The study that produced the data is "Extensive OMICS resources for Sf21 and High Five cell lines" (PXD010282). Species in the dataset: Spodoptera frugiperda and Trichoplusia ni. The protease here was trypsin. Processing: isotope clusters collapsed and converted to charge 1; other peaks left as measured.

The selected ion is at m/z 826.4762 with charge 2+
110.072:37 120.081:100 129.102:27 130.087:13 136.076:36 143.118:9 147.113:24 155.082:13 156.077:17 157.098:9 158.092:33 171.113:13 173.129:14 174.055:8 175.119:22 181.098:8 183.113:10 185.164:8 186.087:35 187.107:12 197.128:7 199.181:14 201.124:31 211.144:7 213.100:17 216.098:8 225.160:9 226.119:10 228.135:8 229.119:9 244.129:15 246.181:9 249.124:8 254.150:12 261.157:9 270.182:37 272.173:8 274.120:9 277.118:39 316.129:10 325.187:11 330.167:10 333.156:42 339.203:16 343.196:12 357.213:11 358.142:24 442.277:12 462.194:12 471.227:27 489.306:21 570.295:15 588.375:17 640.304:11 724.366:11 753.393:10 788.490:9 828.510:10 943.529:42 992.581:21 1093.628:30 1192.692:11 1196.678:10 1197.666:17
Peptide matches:
  VGIVSPGVPMEIVLNK: fairly confident
Modifications: none
Precursor error: -0.0 ppm
Explained intensity: 17%
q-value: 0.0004
Observed mass: 1650.938 Da
Residues whose order the peaks leave open: V1-G2, V4-S5, P6-V8, P9-L14
Fragment matches:
- a2, 129.102
- y1-NH3, 130.087
- y1, 147.113
- b2, 157.098
- y2-NH3, 244.129
- y2, 261.157
- b3, 270.182
- y3-NH3, 357.213
- y8, 943.529
- y11, 1196.678